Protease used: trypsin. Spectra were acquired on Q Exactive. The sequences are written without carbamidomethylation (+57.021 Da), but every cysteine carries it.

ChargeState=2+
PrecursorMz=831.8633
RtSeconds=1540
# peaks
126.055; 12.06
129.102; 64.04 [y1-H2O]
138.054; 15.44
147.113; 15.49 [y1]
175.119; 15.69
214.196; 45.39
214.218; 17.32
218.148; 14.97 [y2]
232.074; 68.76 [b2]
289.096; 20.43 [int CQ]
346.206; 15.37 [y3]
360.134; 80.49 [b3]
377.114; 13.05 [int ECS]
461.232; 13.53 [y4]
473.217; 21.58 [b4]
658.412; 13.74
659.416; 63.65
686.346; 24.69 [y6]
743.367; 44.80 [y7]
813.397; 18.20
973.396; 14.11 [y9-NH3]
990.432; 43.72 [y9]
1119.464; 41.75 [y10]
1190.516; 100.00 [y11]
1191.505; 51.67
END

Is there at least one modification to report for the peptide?
Nope.

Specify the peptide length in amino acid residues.
Residue count: 15.

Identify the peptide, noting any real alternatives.
ACQIAECSGPQDQAK
Est. probability: 99%

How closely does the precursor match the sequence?
The calculated m/z equals 831.8642; accordingly, the error equals -1.0 ppm.